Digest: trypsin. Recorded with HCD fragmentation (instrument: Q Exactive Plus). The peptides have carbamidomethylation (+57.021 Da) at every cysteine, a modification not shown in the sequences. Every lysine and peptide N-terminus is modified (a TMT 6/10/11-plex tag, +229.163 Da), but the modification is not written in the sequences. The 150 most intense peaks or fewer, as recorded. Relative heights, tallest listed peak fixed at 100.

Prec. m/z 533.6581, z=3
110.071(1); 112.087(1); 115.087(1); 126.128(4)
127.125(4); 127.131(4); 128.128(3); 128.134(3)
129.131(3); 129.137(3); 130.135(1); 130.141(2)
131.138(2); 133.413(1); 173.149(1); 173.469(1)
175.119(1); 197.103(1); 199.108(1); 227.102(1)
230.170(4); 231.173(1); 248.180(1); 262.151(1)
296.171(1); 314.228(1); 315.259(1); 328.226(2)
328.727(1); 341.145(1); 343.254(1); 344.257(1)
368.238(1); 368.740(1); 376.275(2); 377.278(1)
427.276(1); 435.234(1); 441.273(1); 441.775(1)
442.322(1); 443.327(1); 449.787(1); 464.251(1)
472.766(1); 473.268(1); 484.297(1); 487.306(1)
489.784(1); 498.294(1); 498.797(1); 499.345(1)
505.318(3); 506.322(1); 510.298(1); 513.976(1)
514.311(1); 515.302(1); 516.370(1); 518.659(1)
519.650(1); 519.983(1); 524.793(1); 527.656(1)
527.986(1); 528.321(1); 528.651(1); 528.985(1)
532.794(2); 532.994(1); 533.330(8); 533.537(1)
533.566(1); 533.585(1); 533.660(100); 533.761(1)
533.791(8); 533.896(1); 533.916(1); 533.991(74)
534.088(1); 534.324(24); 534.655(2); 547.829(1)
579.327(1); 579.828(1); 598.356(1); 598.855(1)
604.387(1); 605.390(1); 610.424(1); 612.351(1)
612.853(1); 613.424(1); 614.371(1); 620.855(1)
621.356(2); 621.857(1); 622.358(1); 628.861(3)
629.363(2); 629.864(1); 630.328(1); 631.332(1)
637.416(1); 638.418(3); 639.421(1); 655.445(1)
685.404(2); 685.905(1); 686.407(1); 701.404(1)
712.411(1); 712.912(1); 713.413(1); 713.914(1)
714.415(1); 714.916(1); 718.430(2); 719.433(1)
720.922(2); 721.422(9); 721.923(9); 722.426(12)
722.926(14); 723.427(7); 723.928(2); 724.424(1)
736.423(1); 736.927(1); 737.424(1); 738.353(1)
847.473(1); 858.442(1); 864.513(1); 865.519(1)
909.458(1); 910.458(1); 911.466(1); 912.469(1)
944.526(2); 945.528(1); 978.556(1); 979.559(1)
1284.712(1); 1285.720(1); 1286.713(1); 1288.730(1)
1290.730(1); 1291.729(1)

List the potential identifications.
IVGRPENVEK
Probability correct: 99%

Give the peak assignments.
112.087 [imm. R-NH3]; 126.128 [tag reporter]; 127.125 [tag reporter]; 127.131 [tag reporter]; 128.128 [tag reporter]; 128.134 [tag reporter]; 129.131 [tag reporter]; 129.137 [tag reporter]; 130.135 [tag reporter]; 130.141 [tag reporter]; 131.138 [tag reporter]; 230.170 [tag ion]; 231.173 [tag ion M+1]; 315.259 [a1]; 328.226 [b4++]; 328.727 [b4++ M+1]; 341.145 [int PEN]; 343.254 [b1]; 344.257 [b1 M+1]; 368.238 [b5-NH3++]; 368.740 [b5-NH3++ M+1]; 376.275 [y1]; 377.278 [y1 M+1]; 441.273 [b6++]; 441.775 [b6++ M+1]; 442.322 [b2]; 443.327 [b2 M+1]; 464.251 [y6-NH3++]; 472.766 [y6++]; 473.268 [y6++ M+1]; 487.306 [y2-H2O]; 489.784 [b7-NH3++]; 498.294 [b7++]; 498.797 [b7++ M+1]; 499.345 [b3]; 505.318 [y2]; 506.322 [y2 M+1]; 527.656 [precursor-H2O+++]; 527.986 [precursor-NH3+++]; 528.321 [precursor-NH3+++ M+1]; 528.651 [precursor-NH3+++ M+2]; 528.985 [precursor-NH3+++ M+3]; 533.660 [precursor+++]; 547.829 [b8++]; 579.327 [y8++]; 579.828 [y8++ M+1]; 604.387 [y3]; 605.390 [y3 M+1]; 612.351 [b9++]; 612.853 [b9++ M+1]; 628.861 [y9++]; 629.363 [y9++ M+1]; 629.864 [y9++ M+2]; 638.418 [b4-NH3]; 639.421 [b4-NH3 M+1]; 655.445 [b4]; 701.404 [y4-NH3]; 718.430 [y4]; 719.433 [y4 M+1]; 847.473 [y5]; 864.513 [b6-NH3]; 865.519 [b6-NH3 M+1]; 944.526 [y6]; 945.528 [y6 M+1]; 978.556 [b7-NH3]; 979.559 [b7-NH3 M+1]